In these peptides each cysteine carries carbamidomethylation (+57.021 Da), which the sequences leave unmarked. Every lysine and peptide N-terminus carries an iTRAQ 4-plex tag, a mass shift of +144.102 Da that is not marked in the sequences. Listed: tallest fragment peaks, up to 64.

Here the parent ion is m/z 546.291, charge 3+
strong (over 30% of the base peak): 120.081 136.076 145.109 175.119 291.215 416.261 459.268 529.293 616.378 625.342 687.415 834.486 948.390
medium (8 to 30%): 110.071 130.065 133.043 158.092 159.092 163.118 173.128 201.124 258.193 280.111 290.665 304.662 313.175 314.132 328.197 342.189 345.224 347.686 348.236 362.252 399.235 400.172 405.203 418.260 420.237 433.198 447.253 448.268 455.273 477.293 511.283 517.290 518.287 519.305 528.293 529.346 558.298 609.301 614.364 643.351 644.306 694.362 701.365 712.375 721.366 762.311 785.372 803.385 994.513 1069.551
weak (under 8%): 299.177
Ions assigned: 120.081 -> immonium F, 133.043 -> immonium C(cam), 145.109 -> whole tag, 158.092 -> y1-NH3, 173.128 -> internal SL-CO, 175.119 -> y1, 201.124 -> internal SL, 258.193 -> b1, 328.197 -> y3-NH3, 345.224 -> b2, 399.235 -> y4-NH3, 416.261 -> y4, 459.268 -> b3, 529.346 -> y5, 616.378 -> y6, 625.342 -> b5-H2O, 643.351 -> b5, 687.415 -> y7, 785.372 -> b6-H2O, 803.385 -> b6, 834.486 -> y8, 994.513 -> y9
Candidate: LSNPSCFASLAGLR
Confidence: almost certain
Also possible: -
Chemical formula: C68[13C]3H117N20[15N]O21S
Calculated mass: 1635.8525 Da
Matched intensity: 52%
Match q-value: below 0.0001
Organism: Mus musculus
Residues the ladder does not order: P4-S5, A11-L13

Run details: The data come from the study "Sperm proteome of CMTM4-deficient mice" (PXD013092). The sample is from Mus musculus. Conditions of this sample: material: sperm; itraq mix: Cmtm4 knockout and wild type. The digest was prepared with trypsin. The experiment used Q Exactive as its mass spectrometer.